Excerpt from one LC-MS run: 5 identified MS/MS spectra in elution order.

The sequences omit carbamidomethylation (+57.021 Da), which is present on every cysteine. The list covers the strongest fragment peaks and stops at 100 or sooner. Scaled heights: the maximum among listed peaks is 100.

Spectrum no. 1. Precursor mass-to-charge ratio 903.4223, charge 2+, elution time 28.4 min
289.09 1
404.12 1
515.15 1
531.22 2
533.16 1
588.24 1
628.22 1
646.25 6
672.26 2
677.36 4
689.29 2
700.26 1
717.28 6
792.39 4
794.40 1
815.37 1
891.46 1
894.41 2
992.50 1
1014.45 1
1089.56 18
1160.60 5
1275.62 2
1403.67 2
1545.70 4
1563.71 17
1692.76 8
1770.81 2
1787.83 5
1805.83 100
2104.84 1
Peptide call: IECQDAPTVDECIKK (99%)
Labelled peaks:
y5	677.36
y6	792.39
y7	891.46
y8	992.50
y9	1089.56
y10	1160.60
y11	1275.62
y12	1403.67
y13	1563.71
y14	1692.76
b4	531.22
b5	646.25
b6	717.28
b9	1014.45
y13-H2O	1545.70
b6-NH3	700.26
a6	689.29
precursor-H2O²⁺	894.41
precursor	1805.83
CQ internal	289.09
CQD internal	404.12
ECQD internal	533.16

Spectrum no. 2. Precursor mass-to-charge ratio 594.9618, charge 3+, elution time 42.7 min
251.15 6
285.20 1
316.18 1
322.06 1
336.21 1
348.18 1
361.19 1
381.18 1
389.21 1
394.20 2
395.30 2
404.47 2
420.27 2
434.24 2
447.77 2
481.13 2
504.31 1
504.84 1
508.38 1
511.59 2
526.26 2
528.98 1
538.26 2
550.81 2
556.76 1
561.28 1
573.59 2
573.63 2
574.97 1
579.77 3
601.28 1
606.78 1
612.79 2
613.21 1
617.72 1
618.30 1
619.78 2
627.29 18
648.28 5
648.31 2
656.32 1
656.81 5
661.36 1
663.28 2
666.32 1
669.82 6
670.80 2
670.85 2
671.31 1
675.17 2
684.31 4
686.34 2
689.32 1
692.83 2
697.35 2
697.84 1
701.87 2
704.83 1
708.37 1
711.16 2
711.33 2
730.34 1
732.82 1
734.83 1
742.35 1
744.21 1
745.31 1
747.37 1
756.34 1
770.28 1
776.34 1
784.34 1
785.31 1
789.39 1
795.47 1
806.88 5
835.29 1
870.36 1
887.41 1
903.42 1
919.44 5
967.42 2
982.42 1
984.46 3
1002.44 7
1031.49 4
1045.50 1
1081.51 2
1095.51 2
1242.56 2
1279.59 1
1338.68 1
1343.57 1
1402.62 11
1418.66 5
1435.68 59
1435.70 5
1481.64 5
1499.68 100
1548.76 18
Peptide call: GLLPM[+15.9949]PRPEEEEVDR (95%)
Labelled peaks:
y3	389.21
y6	776.34
y8	1002.44
y9²⁺	579.77
y11	1402.62
y12	1499.68
y13²⁺	806.88
y13³⁺	538.26
b12²⁺	697.84
b13²⁺	747.37
y10-NH3²⁺	619.78
y12-CH4SO	1435.68
y12-H2O	1481.64
y13-CH4SO	1548.76
b12-NH3²⁺	689.32
precursor-CH4SO³⁺	573.63

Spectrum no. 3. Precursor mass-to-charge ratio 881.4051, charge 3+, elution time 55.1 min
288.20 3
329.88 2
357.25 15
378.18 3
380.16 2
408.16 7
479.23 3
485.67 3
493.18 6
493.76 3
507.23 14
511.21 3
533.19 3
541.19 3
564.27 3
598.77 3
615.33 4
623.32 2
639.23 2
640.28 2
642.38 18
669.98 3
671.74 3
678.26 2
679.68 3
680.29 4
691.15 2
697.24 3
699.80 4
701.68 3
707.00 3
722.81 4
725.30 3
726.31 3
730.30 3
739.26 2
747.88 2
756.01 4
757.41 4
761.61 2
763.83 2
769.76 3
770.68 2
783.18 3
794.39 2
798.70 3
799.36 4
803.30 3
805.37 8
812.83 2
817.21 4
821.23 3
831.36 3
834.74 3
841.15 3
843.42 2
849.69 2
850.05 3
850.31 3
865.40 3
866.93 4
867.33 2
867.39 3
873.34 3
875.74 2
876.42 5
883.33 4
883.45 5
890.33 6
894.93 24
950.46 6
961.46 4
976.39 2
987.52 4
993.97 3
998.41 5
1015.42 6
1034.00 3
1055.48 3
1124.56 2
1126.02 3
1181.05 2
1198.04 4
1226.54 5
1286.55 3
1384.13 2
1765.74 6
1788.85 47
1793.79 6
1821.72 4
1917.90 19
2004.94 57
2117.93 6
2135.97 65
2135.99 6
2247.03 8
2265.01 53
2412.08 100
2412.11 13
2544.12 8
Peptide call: VMFEMSEGGSETQDKTQDEGVPLK (99%)
Labelled peaks:
y3	357.25
y6	642.38
y7	757.41
y9²⁺	493.76
y11²⁺	615.33
y14²⁺	794.39
y17	1788.85
y17²⁺	894.93
y18	1917.90
y19	2004.94
y20	2135.97
y21	2265.01
y22	2412.08
b3	378.18
b4	507.23
b6	725.30
y18-H2O²⁺	950.46
y19-H2O²⁺	993.97
y22-NH3²⁺	1198.04
a4	479.23
MFE internal	408.16

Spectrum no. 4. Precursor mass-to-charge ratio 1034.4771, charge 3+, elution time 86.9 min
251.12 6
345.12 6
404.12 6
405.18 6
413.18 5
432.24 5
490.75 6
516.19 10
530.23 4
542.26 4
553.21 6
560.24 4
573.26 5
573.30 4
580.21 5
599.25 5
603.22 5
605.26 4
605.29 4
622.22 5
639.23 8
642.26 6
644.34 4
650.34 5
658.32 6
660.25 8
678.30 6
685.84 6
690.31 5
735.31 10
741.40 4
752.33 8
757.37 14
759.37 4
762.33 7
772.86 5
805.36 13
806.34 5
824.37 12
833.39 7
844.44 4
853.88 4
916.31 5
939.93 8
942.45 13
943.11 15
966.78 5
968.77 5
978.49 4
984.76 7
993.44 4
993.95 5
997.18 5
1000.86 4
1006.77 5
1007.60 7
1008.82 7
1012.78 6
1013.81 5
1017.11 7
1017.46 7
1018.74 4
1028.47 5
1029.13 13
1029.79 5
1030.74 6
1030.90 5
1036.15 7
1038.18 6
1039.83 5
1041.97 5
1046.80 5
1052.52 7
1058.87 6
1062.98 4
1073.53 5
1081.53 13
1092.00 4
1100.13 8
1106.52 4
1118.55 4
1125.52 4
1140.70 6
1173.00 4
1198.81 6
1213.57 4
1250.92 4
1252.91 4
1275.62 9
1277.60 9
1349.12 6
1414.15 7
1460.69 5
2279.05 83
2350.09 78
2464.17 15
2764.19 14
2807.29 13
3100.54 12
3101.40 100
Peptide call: FEQM[+15.9949]SIAPVVYNYCDEAAQIALHMER (90%)
Labelled peaks:
y14²⁺	853.88
y17²⁺	1041.97
y19	2279.05
y20	2350.09
y22²⁺	1275.62
y23²⁺	1349.12
b3	405.18
b5	639.23
b6	752.33
b10	1118.55
y8-NH3²⁺	490.75
y24-H2O	2807.29
b5-NH3	622.22
b6-NH3	735.31
b7-CH4SO	759.37
b7-H2O	805.36
b7-NH3	806.34
precursor-H2O³⁺	1028.47
precursor	3101.40
PVVYN internal	573.30

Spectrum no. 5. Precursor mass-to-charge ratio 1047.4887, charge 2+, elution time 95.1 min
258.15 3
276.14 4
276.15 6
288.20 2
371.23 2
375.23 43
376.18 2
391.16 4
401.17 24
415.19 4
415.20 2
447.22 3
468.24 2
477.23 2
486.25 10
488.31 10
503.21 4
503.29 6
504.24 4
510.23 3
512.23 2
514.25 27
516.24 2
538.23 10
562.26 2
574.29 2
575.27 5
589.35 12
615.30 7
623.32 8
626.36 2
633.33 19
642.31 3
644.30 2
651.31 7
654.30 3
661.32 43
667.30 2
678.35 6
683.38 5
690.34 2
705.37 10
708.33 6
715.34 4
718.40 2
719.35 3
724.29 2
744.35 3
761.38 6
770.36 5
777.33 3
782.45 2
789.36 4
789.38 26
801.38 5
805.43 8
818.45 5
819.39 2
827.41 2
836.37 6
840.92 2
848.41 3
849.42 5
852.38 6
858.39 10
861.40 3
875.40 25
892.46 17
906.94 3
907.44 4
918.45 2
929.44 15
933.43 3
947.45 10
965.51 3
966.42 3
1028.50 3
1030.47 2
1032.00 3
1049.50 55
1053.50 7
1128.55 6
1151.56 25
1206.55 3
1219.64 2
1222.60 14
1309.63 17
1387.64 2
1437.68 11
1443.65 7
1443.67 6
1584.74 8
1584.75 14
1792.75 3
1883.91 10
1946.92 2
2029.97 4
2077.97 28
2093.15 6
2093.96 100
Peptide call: FQDFLGEEYM[+15.9949]IAMQSLR (90%)
Labelled peaks:
y2	288.20
y4	503.29
y6	705.37
y7	818.45
y9	1128.55
y12	1443.67
y16	1946.92
b2	276.14
b3	391.16
b4	538.23
b5	651.31
b6	708.33
b8	966.42
y13-NH3²⁺	770.36
a4	510.23
a5	623.32
precursor	2093.96

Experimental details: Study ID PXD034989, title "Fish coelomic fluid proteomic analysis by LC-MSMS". For digestion, trypsin was used. The experiment used timsTOF Pro as its mass spectrometer.